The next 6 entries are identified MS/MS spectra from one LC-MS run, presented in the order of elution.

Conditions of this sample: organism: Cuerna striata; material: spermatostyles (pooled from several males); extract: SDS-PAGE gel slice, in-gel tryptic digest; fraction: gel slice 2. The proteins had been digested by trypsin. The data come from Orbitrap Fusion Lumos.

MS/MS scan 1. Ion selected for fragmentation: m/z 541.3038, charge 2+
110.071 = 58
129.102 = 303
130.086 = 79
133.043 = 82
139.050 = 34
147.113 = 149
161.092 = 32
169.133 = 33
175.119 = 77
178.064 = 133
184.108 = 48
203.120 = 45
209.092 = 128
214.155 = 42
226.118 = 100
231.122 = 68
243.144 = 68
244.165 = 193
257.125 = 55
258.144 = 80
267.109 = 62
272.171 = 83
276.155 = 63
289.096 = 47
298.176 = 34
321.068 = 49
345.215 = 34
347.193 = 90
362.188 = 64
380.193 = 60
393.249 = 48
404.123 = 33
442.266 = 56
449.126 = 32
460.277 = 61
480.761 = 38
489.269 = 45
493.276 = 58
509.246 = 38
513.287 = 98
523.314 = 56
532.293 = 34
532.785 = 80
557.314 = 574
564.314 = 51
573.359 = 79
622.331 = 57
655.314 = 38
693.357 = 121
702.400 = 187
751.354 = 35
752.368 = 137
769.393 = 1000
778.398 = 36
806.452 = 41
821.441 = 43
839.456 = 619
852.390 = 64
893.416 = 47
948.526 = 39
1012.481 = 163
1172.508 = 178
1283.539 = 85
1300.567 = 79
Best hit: NKHEILAEK
Estimated probability: 99%
Molecular formula: C47H80N14O15
Precursor mass error: +0.3 ppm
Intensity explained: 37%
Order not fixed by the main ion series: N1-K2
Fragment annotation: y1 (147.113), y2 (276.155), y3 (347.193), y4 (460.277), y5 (573.359), y6 (702.400), y7 (839.456), b2 (243.144), b4 (509.246), b5 (622.331), b7 (806.452), y1-18 (129.102), y1-17 (130.086), y2-18 (258.144), y4-18 (442.266), y7-18 (821.441), b2-17 (226.118), b3-18 (362.188), parent-18(2+) (532.293), parent-17(2+) (532.785), int. HEI (380.193), int. HEIL (493.276), immonium H (110.071)
Apparently also in the isolation window: C[+57.0215]C[+57.0215]QC[+57.0215]GADPDERPR/3 at m/z 540.88, with y1 (175.119), y2 (272.171), b2 (321.068), b3 (449.126), y4 (557.314), y6 (769.393), y9 (1012.481), y10 (1172.508), y11 (1300.567)

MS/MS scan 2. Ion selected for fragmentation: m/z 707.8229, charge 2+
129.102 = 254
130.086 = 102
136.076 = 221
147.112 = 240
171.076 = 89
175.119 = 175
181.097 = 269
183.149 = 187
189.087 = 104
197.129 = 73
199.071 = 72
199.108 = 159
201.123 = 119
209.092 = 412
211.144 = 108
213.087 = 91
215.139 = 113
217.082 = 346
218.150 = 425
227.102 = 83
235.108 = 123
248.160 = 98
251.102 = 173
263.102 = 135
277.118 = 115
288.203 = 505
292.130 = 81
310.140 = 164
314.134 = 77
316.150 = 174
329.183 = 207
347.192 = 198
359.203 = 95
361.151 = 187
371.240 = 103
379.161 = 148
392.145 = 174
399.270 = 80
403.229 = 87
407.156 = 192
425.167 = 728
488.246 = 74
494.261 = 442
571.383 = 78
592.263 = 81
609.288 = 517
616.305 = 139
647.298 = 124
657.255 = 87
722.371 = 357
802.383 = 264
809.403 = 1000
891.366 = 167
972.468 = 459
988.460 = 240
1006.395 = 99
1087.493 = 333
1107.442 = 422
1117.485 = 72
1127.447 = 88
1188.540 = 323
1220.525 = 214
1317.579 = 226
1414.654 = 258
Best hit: EPTDYSIDFEAK
Estimated probability: 99%
Molecular formula: C63H91N13O24
Precursor mass error: +0.9 ppm
Intensity explained: 61%
Order not fixed by the main ion series: E1-P2
Fragment annotation: y1 (147.112), y2 (218.150), y3 (347.192), y4 (494.261), y5 (609.288), y6 (722.371), y7 (809.403), y8 (972.468), y9 (1087.493), y10 (1188.540), b2 (227.102), y1-18 (129.102), y1-17 (130.086), y2-17 (201.123), y3-18 (329.183), y5-17 (592.263), b2-18 (209.092), b3-18 (310.140), b4-18 (425.167), a2 (199.108), int. TD-28 (189.087), int. TD-18 (199.071), int. TD (217.082), int. DF-28 (235.108), int. YS (251.102), int. DF (263.102), int. FE (277.118), int. PTD (314.134), int. SID (316.150), int. DFE (392.145), immonium Y (136.076)

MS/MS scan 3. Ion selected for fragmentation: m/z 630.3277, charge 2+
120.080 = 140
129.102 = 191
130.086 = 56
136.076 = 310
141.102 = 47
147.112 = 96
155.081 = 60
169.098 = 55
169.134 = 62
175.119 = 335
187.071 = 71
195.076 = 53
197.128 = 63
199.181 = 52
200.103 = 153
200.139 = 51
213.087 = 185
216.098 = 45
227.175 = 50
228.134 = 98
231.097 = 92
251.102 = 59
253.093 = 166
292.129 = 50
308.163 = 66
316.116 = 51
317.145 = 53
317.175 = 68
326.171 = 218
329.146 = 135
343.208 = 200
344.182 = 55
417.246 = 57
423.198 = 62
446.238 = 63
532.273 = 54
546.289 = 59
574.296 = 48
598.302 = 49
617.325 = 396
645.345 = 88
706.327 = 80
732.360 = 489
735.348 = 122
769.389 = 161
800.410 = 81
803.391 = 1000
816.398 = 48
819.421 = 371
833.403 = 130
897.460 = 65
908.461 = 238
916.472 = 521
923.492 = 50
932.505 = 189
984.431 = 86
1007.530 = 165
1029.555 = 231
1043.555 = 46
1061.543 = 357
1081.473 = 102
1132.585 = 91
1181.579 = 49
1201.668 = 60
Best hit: ETLLADAELER
Estimated probability: 99%
Molecular formula: C53H90N14O21
Precursor mass error: +0.3 ppm
Intensity explained: 43%
Order not fixed by the main ion series: E1-T2, L9-E10
Fragment annotation: y1 (175.119), y3 (417.246), y4 (546.289), y5 (617.325), y6 (732.360), y7 (803.391), y8 (916.472), y9 (1029.555), b2 (231.097), b3 (344.182), b2-18 (213.087), b3-18 (326.171), int. AD (187.071), int. LL-28 (199.181), int. LL (227.175), int. DAE (316.116)

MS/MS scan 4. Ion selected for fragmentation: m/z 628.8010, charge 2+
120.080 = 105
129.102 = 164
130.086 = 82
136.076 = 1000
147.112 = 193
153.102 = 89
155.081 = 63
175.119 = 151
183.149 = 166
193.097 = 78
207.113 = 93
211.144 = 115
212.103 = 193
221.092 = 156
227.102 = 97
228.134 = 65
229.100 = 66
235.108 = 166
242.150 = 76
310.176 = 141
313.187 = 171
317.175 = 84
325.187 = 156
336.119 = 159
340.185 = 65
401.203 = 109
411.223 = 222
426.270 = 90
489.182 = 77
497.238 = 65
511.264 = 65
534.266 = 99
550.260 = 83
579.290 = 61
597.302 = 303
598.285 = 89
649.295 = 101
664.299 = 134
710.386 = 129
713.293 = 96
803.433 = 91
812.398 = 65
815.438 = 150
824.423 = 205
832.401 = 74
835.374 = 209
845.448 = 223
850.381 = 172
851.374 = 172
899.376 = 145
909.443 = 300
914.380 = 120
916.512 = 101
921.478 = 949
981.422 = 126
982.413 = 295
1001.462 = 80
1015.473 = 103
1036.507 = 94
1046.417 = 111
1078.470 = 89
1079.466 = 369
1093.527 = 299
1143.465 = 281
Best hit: YGDPNIWTYK
Estimated probability: 99%
Molecular formula: C60H81N13O17
Precursor mass error: +0.1 ppm
Intensity explained: 43%
Order not fixed by the main ion series: none
Fragment annotation: y1 (147.112), y2 (310.176), y3 (411.223), y4 (597.302), y5 (710.386), y6 (824.423), y7 (921.478), y8 (1036.507), y9 (1093.527), b2 (221.092), b3 (336.119), y1-18 (129.102), y1-17 (130.086), y4-18 (579.290), a2 (193.097), int. PNI (325.187), int. PNIW (511.264), immonium Y (136.076)

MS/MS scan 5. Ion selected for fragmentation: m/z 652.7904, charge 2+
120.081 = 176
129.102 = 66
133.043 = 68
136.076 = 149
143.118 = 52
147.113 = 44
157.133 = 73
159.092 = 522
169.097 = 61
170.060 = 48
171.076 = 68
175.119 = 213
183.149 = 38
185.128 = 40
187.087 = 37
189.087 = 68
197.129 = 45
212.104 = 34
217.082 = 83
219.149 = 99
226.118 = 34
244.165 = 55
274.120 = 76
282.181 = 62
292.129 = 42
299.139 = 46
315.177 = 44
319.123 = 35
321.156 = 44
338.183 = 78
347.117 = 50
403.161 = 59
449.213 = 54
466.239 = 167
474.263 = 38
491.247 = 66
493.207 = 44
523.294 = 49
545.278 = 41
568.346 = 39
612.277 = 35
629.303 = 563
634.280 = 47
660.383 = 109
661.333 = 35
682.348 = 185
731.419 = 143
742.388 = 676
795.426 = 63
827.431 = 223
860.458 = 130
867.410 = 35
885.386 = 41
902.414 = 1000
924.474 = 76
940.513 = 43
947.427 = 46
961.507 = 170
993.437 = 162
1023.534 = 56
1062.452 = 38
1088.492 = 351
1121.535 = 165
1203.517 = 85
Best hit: TDWC[+57.0215]LYQYR
Estimated probability: 99%
Molecular formula: C59H81N15O17S
Precursor mass error: +0.5 ppm
Intensity explained: 59%
Order not fixed by the main ion series: none
Fragment annotation: y1 (175.119), y2 (338.183), y3 (466.239), y4 (629.303), y5 (742.388), y6 (902.414), y7 (1088.492), y8 (1203.517), b2 (217.082), b3 (403.161), y2-17 (321.156), y3-17 (449.213), y4-17 (612.277), y6-17 (885.386), a2 (189.087), int. C[+57.0215]L (274.120), int. YQ (292.129), int. WC[+57.0215]-28 (319.123), int. WC[+57.0215] (347.117), immonium C(cam) (133.043), immonium Y (136.076), immonium W (159.092)

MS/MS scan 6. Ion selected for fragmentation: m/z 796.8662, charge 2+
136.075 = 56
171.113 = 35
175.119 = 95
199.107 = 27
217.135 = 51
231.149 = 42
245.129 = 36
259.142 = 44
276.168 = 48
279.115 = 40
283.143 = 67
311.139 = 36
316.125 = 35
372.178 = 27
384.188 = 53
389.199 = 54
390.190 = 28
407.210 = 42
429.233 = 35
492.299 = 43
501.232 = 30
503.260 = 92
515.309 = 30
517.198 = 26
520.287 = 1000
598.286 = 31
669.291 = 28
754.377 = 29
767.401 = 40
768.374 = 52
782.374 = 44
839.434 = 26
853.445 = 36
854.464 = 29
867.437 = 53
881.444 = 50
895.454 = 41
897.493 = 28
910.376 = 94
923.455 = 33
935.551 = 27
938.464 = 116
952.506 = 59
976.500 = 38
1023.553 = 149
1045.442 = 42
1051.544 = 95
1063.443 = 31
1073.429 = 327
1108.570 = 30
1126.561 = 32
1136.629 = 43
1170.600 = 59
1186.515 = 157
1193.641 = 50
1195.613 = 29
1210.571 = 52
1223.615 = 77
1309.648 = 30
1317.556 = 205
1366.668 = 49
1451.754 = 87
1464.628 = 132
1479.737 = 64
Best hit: KFMIYDC[+57.0215]DPFTR
Estimated probability: 99%
Molecular formula: C72H105N17O20S2
Precursor mass error: +1.0 ppm
Intensity explained: 55%
Order not fixed by the main ion series: D6-D8, P9-F10
Fragment annotation: y1 (175.119), y7 (910.376), y9 (1186.515), y11 (1464.628), b2 (276.168), b3 (407.210), b4 (520.287), b8 (1073.429), b10 (1317.556), b2-17 (259.142), b3-18 (389.199), b3-17 (390.190), b4-17 (503.260), a4 (492.299), a8 (1045.442), int. MI-28 (217.135), int. MI (245.129), int. FM (279.115), immonium Y (136.075)